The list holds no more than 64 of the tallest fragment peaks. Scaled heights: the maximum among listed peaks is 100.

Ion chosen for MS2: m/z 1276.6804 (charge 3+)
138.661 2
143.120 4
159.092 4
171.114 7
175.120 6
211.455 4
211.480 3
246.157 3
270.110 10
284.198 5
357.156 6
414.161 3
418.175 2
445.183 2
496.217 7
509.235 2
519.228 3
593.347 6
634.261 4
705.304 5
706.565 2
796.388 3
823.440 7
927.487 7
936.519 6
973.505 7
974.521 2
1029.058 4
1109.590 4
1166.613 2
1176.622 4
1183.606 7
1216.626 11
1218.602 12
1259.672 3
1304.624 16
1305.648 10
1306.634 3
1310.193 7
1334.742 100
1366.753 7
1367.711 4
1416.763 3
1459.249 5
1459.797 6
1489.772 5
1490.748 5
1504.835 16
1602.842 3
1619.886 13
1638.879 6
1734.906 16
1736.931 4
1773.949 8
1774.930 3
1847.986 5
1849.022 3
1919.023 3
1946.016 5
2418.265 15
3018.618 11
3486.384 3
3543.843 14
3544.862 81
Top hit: GLLPGNGSLTSVLTVSTGVQ(+0.98)PVFIGKPESIIMEQAMR (fair, 80%) / none of these (speculative, 20%)
Observed mass: 3827.019 Da
Matched peaks: y(34) = 3544.862; y(11) = 1304.624; y(24)^2 = 1310.193; y(17)^2 = 973.505; b(2) = 171.114; b(28)-H2O^2 = 1366.753; y(1) = 175.120; y(31)^2 = 1638.879; y(27)^2 = 1459.797; y(13) = 1489.772; y(17) = 1946.016; b(3) = 284.198; a(2) = 143.120; y(18)-H2O^2 = 1029.058; b(19)-NH3 = 1736.931; y(23)^2 = 1259.672; y(14) = 1602.842; y(21)^2 = 1166.613

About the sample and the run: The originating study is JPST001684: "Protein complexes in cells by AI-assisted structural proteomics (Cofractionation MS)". The sample is from Bacillus subtilis subsp. subtilis str. 168. Recorded for this sample: strain: 168. The protein sample was treated with trypsin for digestion. Analysis was carried out on Q Exactive.